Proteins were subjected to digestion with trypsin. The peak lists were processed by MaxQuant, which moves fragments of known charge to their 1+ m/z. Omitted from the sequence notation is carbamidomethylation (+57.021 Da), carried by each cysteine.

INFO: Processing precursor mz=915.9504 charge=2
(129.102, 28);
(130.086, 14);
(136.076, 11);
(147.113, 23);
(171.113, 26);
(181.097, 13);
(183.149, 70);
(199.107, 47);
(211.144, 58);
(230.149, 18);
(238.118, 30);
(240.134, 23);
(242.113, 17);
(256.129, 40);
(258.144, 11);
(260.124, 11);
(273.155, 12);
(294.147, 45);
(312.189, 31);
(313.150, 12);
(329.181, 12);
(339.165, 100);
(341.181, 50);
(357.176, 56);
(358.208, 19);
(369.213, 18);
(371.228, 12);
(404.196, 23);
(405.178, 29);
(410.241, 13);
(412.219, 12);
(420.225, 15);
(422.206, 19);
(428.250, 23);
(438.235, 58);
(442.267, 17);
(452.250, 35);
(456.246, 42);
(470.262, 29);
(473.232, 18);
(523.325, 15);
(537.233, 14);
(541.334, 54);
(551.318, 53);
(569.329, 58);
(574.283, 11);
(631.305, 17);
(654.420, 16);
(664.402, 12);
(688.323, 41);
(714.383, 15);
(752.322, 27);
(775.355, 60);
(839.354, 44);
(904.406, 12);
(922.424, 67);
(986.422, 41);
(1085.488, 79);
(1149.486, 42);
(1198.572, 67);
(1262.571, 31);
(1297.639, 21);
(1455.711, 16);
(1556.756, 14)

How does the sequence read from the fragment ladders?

Neutral mass 1829.886 Da (precursor m/z 915.9504, 2+).

y series, reading in from the C-terminus, initial value water plus a proton (19.018):
y1 147.113: +128.095 = K
y2 294.147: +147.034 = M(+15.99)
y3 422.206: +128.059 = Q
y4 537.233: +115.027 = D
y? 752.322: +215.089 = maybe N + T, or Q + S; order not shown
y? 839.354: +87.032 = S
y? 986.422: +147.068 = F
y? 1149.486: +163.064 = Y
y? 1262.571: +113.085 = L/I
Last y ion to whole peptide (MH+): 568.32 = a gap, left open

b ladder, starting at 1.007 for a proton, read from the N-terminus:
b2 211.144: +210.137 = maybe L/I + P; order not shown
b3 312.189: +101.045 = T
b4 369.213: +57.024 = G
b5 470.262: +101.049 = T
b6 569.329: +99.067 = V

From these steps alone: [210.137]TGTVLYFS[215.089]DQM(ox)K. Mass does not tell L from I, so L stands for either.

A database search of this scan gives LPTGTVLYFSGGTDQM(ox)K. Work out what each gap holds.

210.137 Da is LP, whose residues add up to 210.137.
215.089 Da is GGT, whose residues add up to 215.091.
Total: 1829.887 Da calculated, 1829.886 Da from the precursor.

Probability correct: 99%
Assigned peaks: {"y1-H2O": 129.102, "y1-NH3": 130.086, "immonium Y": 136.076, "y1": 147.113, "a2": 183.149, "b2": 211.144, "y2-CH4SO": 230.149, "PTG-H2O internal": 238.118, "GTV-H2O internal": 240.134, "TGT-H2O internal": 242.113, "PTG internal": 256.129, "GTV internal": 258.144, "TGT internal": 260.124, "y2": 294.147, "b3": 312.189, "PTGT internal": 357.176, "y3-CH4SO": 358.208, "b4": 369.213, "GTVL internal": 371.228, "y3-H2O": 404.196, "y3-NH3": 405.178, "y3": 422.206, "a5": 442.267, "b5-H2O": 452.250, "PTGTV internal": 456.246, "b5": 470.262, "y4-CH4SO": 473.232, "y4": 537.233, "a6": 541.334, "b6-H2O": 551.318, "b6": 569.329, "y5-CH4SO": 574.283, "y6-CH4SO": 631.305, "b7-H2O": 664.402, "y7-CH4SO": 688.323, "y7": 752.322, "y8-CH4SO": 775.355, "y8": 839.354, "y9-CH4SO": 922.424, "y9": 986.422, "y10-CH4SO": 1085.488, "y10": 1149.486, "y11-CH4SO": 1198.572, "y11": 1262.571, "y12-CH4SO": 1297.639, "y14-CH4SO": 1455.711, "y15-CH4SO": 1556.756}